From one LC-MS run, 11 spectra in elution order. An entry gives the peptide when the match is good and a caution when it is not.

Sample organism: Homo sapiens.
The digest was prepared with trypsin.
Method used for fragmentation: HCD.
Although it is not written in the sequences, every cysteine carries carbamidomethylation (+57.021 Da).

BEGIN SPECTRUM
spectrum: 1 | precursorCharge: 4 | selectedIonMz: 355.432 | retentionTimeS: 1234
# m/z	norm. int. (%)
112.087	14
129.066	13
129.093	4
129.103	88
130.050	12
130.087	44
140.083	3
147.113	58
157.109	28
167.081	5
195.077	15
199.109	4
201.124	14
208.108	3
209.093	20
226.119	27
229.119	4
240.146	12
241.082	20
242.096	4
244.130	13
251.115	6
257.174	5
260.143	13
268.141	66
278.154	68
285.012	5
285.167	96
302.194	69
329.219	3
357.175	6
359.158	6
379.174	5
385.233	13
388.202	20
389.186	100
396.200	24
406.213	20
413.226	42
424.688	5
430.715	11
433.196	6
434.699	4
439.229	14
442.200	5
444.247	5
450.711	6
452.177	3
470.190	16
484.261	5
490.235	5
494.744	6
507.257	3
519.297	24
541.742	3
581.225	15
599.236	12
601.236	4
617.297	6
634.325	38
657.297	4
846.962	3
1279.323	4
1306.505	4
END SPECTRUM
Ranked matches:
#1 RQQEDKDIQMK: 99%
PTMs: none
Monoisotopic mass: 1417.6984 Da
Peak identities:
m/z 112.087: R-NH3 immonium
m/z 129.103: y1-H2O
m/z 130.087: y1-NH3
m/z 147.113: y1
m/z 201.124: DI-CO internal
m/z 229.119: DI internal
m/z 244.130: DK internal
m/z 257.174: a2
m/z 260.143: y2-H2O
m/z 268.141: b2-NH3
m/z 278.154: y2
m/z 285.167: b2
m/z 357.175: DIQ internal
m/z 359.158: DKD internal
m/z 385.233: a3
m/z 388.202: y3-H2O
m/z 389.186: y3-NH3
m/z 396.200: b3-NH3
m/z 406.213: y3
m/z 413.226: b3
m/z 430.715: y7-NH3^2+
m/z 439.229: y7^2+
m/z 442.200: b7-NH3^2+
m/z 450.711: b7^2+
m/z 494.744: y8-H2O^2+
m/z 507.257: b8^2+
m/z 519.297: y4
m/z 617.297: y5-NH3
m/z 634.325: y5
m/z 657.297: b5

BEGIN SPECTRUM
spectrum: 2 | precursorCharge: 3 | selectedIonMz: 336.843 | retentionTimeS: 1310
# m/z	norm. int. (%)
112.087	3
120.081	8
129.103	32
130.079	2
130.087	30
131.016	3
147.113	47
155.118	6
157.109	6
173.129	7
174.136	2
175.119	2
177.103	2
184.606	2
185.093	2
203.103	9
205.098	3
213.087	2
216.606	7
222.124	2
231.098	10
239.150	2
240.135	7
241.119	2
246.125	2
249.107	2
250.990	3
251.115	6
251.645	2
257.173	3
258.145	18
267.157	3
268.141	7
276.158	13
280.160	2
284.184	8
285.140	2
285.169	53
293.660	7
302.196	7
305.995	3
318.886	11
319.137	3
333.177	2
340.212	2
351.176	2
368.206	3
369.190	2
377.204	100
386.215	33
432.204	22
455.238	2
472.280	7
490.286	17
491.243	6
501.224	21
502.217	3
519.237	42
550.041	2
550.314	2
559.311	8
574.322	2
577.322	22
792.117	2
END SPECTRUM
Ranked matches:
#1 RQM[Oxidation]SLTEK: 99%
PTMs: oxidation on M3
Monoisotopic mass: 1007.5070 Da
Peak identities:
m/z 112.087: R-NH3 immonium
m/z 129.103: y1-H2O
m/z 130.087: y1-NH3
m/z 147.113: y1
m/z 203.103: TE-CO internal
m/z 213.087: TE-H2O internal
m/z 216.606: b3^2+
m/z 231.098: TE internal
m/z 251.115: b4-H2O^2+
m/z 257.173: a2
m/z 258.145: y2-H2O
m/z 267.157: b2-H2O
m/z 268.141: b2-NH3
m/z 276.158: y2
m/z 280.160: y5-H2O^2+
m/z 285.169: b2
m/z 368.206: b3-CH4SO
m/z 377.204: y3
m/z 432.204: b3
m/z 455.238: b4-CH4SO
m/z 472.280: y4-H2O
m/z 490.286: y4
m/z 491.243: a4
m/z 501.224: b4-H2O
m/z 519.237: b4
m/z 559.311: y5-H2O
m/z 577.322: y5

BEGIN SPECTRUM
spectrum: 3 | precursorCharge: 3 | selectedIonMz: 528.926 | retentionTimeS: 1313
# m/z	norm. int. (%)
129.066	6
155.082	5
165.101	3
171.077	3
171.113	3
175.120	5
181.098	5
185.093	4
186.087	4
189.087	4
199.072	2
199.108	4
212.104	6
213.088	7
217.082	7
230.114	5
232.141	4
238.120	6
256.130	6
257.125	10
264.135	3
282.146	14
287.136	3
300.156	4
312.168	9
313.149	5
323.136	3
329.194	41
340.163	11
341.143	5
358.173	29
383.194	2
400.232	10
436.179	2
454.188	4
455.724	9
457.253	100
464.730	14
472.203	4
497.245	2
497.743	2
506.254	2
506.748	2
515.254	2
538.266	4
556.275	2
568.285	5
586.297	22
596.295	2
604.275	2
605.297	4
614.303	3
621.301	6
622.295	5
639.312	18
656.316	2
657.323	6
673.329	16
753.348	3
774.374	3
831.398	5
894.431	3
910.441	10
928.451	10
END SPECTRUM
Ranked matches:
#1 AGQTPTTPGTSEGAPGR: 99%
PTMs: none
Monoisotopic mass: 1583.7540 Da
Peak identities:
m/z 129.066: b2
m/z 155.082: PG internal
m/z 165.101: y3^2+
m/z 171.077: TS-H2O internal
m/z 171.113: TP-CO internal
m/z 175.120: y1
m/z 181.098: TP-H2O internal
m/z 186.087: GQ internal
m/z 189.087: TS internal
m/z 199.072: SE-H2O internal
m/z 199.108: TP internal
m/z 212.104: QT-H2O internal
m/z 217.082: SE internal
m/z 230.114: QT internal
m/z 232.141: y2
m/z 238.120: TPG-H2O internal
m/z 256.130: TPG internal
m/z 257.125: b3
m/z 282.146: TPT-H2O internal
m/z 287.136: GQT internal
m/z 300.156: TPT internal
m/z 312.168: y3-NH3
m/z 329.194: y3
m/z 340.163: b4-H2O
m/z 341.143: b4-NH3
m/z 358.173: b4
m/z 400.232: y4
m/z 455.724: y10-H2O^2+
m/z 457.253: y5
m/z 464.730: y10^2+
m/z 472.203: PGTSE internal
m/z 515.254: y11^2+
m/z 538.266: b6-H2O
m/z 556.275: b6
m/z 568.285: y6-H2O
m/z 586.297: y6
m/z 605.297: y13-H2O^2+
m/z 614.303: y13^2+
m/z 639.312: b7-H2O
m/z 656.316: y14-NH3^2+
m/z 657.323: b7
m/z 673.329: y7
m/z 774.374: y8
m/z 831.398: y9
m/z 894.431: b10-H2O
m/z 910.441: y10-H2O
m/z 928.451: y10

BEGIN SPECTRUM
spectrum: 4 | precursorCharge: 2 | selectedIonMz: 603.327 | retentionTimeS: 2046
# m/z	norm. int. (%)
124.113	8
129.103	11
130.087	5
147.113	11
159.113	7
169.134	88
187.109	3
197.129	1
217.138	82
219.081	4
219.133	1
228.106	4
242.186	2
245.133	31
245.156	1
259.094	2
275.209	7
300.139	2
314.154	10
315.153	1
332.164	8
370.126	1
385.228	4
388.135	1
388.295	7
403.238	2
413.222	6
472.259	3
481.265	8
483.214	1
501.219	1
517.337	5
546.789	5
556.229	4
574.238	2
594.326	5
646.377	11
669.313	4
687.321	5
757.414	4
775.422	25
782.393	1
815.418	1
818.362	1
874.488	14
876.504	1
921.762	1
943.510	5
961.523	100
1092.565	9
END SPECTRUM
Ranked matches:
#1 LMSVEEELKK: 99%
PTMs: none
Monoisotopic mass: 1204.6373 Da
Peak identities:
m/z 129.103: y1-H2O
m/z 130.087: y1-NH3
m/z 147.113: y1
m/z 159.113: SV-CO internal
m/z 187.109: SV internal
m/z 217.138: a2
m/z 219.081: MS internal
m/z 242.186: LK internal
m/z 245.133: b2
m/z 259.094: EE internal
m/z 275.209: y2
m/z 314.154: b3-H2O
m/z 332.164: b3
m/z 370.126: EEE-H2O internal
m/z 388.135: EEE internal
m/z 388.295: y3
m/z 413.222: b4-H2O
m/z 472.259: y8-H2O^2+
m/z 481.265: y8^2+
m/z 501.219: EEEL internal
m/z 517.337: y4
m/z 546.789: y9^2+
m/z 594.326: p-H2O^2+
m/z 646.377: y5
m/z 757.414: y6-H2O
m/z 775.422: y6
m/z 818.362: b7
m/z 874.488: y7
m/z 943.510: y8-H2O
m/z 961.523: y8
m/z 1092.565: y9

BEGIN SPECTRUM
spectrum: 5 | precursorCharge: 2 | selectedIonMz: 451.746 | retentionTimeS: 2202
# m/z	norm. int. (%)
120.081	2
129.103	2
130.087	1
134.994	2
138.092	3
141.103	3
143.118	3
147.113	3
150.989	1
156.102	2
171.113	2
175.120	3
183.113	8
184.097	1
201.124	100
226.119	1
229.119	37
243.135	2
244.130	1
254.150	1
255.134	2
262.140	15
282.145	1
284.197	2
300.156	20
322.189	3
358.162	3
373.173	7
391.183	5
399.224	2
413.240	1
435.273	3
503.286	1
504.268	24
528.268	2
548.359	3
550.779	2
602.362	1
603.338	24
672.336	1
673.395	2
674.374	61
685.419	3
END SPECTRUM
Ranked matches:
#1 DLAVLQ[Deamidated]DK: 99%
PTMs: deamidation on Q6
Monoisotopic mass: 901.4757 Da
Peak identities:
m/z 129.103: y1-H2O
m/z 130.087: y1-NH3
m/z 143.118: AV-CO internal
m/z 147.113: y1
m/z 171.113: AV internal
m/z 201.124: a2
m/z 229.119: b2
m/z 243.135: LQ[Deamidated] internal
m/z 244.130: y2-H2O
m/z 262.140: y2
m/z 282.145: b3-H2O
m/z 284.197: LAV internal
m/z 300.156: b3
m/z 358.162: LQ[Deamidated]D internal
m/z 373.173: y3-H2O
m/z 391.183: y3
m/z 399.224: b4
m/z 413.240: AVLQ[Deamidated] internal
m/z 504.268: y4
m/z 603.338: y5
m/z 674.374: y6

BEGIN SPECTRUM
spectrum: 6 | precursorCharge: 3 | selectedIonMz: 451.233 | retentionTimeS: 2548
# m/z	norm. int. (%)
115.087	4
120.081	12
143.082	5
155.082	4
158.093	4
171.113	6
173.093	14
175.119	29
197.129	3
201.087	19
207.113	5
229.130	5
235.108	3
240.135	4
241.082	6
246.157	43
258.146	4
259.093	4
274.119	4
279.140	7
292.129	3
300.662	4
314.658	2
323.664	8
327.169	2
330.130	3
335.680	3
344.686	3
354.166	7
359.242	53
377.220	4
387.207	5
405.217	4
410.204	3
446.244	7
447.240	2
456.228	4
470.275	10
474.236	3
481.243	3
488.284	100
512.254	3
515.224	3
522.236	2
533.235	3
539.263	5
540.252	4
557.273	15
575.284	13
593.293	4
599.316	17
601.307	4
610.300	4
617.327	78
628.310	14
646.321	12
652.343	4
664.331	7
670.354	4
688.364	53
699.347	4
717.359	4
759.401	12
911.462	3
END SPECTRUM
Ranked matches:
#1 LGSFSTAAEELAR: 99%
PTMs: none
Monoisotopic mass: 1350.6779 Da
Peak identities:
m/z 115.087: AA-CO internal
m/z 120.081: F immonium
m/z 143.082: AA internal
m/z 155.082: TA-H2O internal
m/z 158.093: y1-NH3
m/z 171.113: b2
m/z 173.093: TA internal
m/z 175.119: y1
m/z 201.087: AE internal
m/z 207.113: SF-CO internal
m/z 229.130: y2-NH3
m/z 235.108: SF internal
m/z 240.135: b3-H2O
m/z 241.082: EE-H2O internal
m/z 246.157: y2
m/z 258.146: b3
m/z 259.093: EE internal
m/z 274.119: GSF-H2O internal
m/z 292.129: GSF internal
m/z 330.130: AEE internal
m/z 335.680: y6-H2O^2+
m/z 344.686: y6^2+
m/z 359.242: y3
m/z 377.220: a4
m/z 387.207: b4-H2O
m/z 405.217: b4
m/z 470.275: y4-H2O
m/z 488.284: y4
m/z 539.263: y10-NH3^2+
m/z 575.284: b6-H2O
m/z 593.293: b6
m/z 599.316: y5-H2O
m/z 617.327: y5
m/z 646.321: b7-H2O
m/z 664.331: b7
m/z 670.354: y6-H2O
m/z 688.364: y6
m/z 717.359: b8-H2O
m/z 759.401: y7

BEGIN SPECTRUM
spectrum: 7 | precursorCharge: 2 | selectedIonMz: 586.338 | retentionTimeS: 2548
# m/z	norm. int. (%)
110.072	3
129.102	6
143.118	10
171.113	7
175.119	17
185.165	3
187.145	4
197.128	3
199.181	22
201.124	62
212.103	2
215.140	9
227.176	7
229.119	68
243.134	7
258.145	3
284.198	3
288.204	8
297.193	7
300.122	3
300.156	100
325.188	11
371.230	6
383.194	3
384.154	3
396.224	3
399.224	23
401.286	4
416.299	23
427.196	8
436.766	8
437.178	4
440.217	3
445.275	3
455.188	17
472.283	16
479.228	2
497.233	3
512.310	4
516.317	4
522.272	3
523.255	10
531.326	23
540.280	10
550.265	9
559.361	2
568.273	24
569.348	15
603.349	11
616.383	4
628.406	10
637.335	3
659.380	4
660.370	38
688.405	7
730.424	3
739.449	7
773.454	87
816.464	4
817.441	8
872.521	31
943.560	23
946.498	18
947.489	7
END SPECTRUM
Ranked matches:
#1 DLAVLQ[Deamidated]DKLR: 99%
PTMs: deamidation on Q6
Monoisotopic mass: 1170.6608 Da
Peak identities:
m/z 143.118: AV-CO internal
m/z 171.113: AV internal
m/z 175.119: y1
m/z 201.124: a2
m/z 215.140: LQ[Deamidated]-CO internal
m/z 229.119: b2
m/z 243.134: LQ[Deamidated] internal
m/z 284.198: LAV internal
m/z 288.204: y2
m/z 300.156: b3
m/z 371.230: a4
m/z 399.224: b4
m/z 416.299: y3
m/z 436.766: y7^2+
m/z 472.283: y8^2+
m/z 512.310: b5
m/z 531.326: y4
m/z 660.370: y5
m/z 773.454: y6
m/z 872.521: y7
m/z 943.560: y8

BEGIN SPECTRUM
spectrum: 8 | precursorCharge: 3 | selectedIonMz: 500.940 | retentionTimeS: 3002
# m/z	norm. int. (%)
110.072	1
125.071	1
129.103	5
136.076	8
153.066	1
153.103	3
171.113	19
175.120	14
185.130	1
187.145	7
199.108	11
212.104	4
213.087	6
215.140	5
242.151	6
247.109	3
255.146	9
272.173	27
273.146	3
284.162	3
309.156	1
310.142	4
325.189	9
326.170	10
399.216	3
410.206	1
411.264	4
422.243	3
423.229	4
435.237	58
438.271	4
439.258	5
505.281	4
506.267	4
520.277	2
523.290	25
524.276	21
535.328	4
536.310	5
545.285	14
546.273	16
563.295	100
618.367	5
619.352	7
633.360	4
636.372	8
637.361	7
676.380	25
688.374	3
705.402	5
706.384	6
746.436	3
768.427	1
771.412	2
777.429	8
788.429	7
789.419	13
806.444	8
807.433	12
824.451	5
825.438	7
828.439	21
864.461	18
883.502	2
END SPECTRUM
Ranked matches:
#1 TPPN[Deamidated]LLSTLQYPR: 55%
#2 TPPNLLSTLQYPR selected as M+1: 40%
The extra dalton could be deamidation or an isotope peak.
Peak identities for the leading candidate:
m/z 136.076: Y immonium
m/z 171.113: a2
m/z 175.120: y1
m/z 187.145: TL-CO internal
m/z 199.108: b2
m/z 213.087: PN[Deamidated] internal
m/z 215.140: TL internal
m/z 242.151: LQ internal
m/z 255.146: y2-NH3
m/z 272.173: y2
m/z 310.142: PPN[Deamidated] internal
m/z 326.170: PN[Deamidated]L internal
m/z 423.229: PPN[Deamidated]L internal
m/z 435.237: y3
m/z 439.258: PN[Deamidated]LL internal
m/z 506.267: b5-H2O
m/z 524.276: b5
m/z 536.310: PPN[Deamidated]LL internal
m/z 545.285: y4-H2O
m/z 546.273: y4-NH3
m/z 563.295: y4
m/z 619.352: b6-H2O
m/z 637.361: b6
m/z 676.380: y5
m/z 706.384: b7-H2O
m/z 777.429: y6
m/z 807.433: b8-H2O
m/z 825.438: b8
m/z 864.461: y7

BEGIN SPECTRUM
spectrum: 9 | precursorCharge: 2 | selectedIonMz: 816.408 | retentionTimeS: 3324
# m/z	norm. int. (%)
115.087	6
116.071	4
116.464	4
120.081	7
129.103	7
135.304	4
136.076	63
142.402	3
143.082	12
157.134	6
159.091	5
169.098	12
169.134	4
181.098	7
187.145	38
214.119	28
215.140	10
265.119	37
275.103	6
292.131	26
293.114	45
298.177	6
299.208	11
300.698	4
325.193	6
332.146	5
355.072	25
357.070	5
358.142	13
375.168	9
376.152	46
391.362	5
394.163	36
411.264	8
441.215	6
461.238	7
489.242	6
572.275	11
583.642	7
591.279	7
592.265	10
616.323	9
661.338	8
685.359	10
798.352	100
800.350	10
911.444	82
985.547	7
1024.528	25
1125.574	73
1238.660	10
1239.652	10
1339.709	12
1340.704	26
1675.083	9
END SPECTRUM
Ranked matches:
#1 YQ[Deamidated]TITILPMEMYK: 99%
PTMs: deamidation on Q2
Monoisotopic mass: 1630.7987 Da
Peak identities:
m/z 129.103: y1-H2O
m/z 136.076: Y immonium
m/z 187.145: TI-CO internal
m/z 215.140: TI internal
m/z 265.119: a2
m/z 275.103: b2-H2O
m/z 293.114: b2
m/z 358.142: PME internal
m/z 376.152: b3-H2O
m/z 394.163: b3
m/z 441.215: y3
m/z 489.242: b4-H2O
m/z 798.352: y6
m/z 911.444: y7
m/z 1024.528: y8
m/z 1125.574: y9
m/z 1238.660: y10
m/z 1239.652: y10 iso1
m/z 1339.709: y11

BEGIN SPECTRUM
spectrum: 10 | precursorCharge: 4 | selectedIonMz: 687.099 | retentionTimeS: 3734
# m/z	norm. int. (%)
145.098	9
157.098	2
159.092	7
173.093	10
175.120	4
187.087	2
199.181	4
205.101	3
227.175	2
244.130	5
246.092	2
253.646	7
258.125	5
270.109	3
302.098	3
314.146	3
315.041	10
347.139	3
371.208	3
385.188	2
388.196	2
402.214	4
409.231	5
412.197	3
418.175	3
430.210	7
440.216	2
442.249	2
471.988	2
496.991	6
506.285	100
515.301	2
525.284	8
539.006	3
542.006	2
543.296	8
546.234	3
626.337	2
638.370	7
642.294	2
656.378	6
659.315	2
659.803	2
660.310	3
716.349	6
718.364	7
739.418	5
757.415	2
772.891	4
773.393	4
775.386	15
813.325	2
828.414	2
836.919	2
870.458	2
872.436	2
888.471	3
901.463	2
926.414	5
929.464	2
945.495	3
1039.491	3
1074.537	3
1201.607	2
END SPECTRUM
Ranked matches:
#1 TAAWLLTMNAQLLEDEGLGPDPPHR: 99%
PTMs: none
Monoisotopic mass: 2744.3592 Da
Peak identities:
m/z 145.098: a2
m/z 159.092: W immonium
m/z 173.093: b2
m/z 175.120: y1
m/z 199.181: LL-CO internal
m/z 227.175: LL internal
m/z 244.130: b3
m/z 246.092: MN internal
m/z 253.646: y4^2+
m/z 258.125: AW internal
m/z 270.109: GPD internal
m/z 302.098: DEG internal
m/z 314.146: NAQ internal
m/z 347.139: TMN internal
m/z 371.208: AWL internal
m/z 388.196: y7^2+
m/z 402.214: a4
m/z 409.231: y3
m/z 412.197: b4-H2O
m/z 418.175: TMNA internal
m/z 430.210: b4
m/z 442.249: AAWL internal
m/z 506.285: y4
m/z 515.301: a5
m/z 525.284: b5-H2O
m/z 543.296: b5
m/z 638.370: b6-H2O
m/z 656.378: b6
m/z 659.803: y12^2+
m/z 660.310: y12^2+ iso1
m/z 716.349: y13^2+
m/z 718.364: y6
m/z 739.418: b7-H2O
m/z 772.891: y14^2+
m/z 773.393: y14^2+ iso1
m/z 775.386: y7
m/z 828.414: y15-NH3^2+
m/z 836.919: y15^2+
m/z 870.458: b8-H2O
m/z 872.436: y16^2+
m/z 888.471: b8
m/z 929.464: y17^2+
m/z 945.495: y9
m/z 1074.537: y10
m/z 1201.607: b11

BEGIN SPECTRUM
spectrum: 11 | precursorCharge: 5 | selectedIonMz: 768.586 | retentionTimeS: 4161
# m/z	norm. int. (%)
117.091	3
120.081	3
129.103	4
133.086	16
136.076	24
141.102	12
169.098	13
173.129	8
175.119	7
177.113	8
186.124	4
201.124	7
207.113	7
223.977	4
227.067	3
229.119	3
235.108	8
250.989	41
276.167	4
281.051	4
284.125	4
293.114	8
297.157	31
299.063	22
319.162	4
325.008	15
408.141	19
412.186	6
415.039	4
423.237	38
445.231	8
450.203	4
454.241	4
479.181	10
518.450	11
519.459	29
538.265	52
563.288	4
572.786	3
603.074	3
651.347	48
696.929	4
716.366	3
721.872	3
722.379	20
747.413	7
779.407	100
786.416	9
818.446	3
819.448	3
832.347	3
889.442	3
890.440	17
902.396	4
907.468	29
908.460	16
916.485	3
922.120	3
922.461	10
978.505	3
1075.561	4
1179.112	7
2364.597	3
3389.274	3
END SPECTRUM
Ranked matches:
#1 ATDVDREDKLWLKPYVDLQAYEDPAQGALDFTR: 90%
PTMs: none
Monoisotopic mass: 3837.8850 Da
Peak identities:
m/z 120.081: F immonium
m/z 136.076: Y immonium
m/z 141.102: PA-CO internal
m/z 169.098: PA internal
m/z 175.119: y1
m/z 201.124: DL-CO internal
m/z 207.113: AY-CO internal
m/z 229.119: DL internal
m/z 235.108: AY internal
m/z 276.167: y2
m/z 284.125: DPA internal
m/z 293.114: YE internal
m/z 297.157: PAQ internal
m/z 408.141: YED internal
m/z 412.186: DPAQ internal
m/z 423.237: y3
m/z 445.231: y8-H2O^2+
m/z 454.241: y8^2+
m/z 479.181: AYED internal
m/z 538.265: y4
m/z 563.288: b10-H2O^2+
m/z 651.347: y5
m/z 716.366: PYVDLQ internal
m/z 721.872: b12^2+
m/z 722.379: y6
m/z 779.407: y7
m/z 786.416: b20^3+
m/z 890.440: y8-NH3
m/z 902.396: b8
m/z 907.468: y8
m/z 922.120: b23^3+
m/z 978.505: y9
m/z 1075.561: y10
m/z 1179.112: b20^2+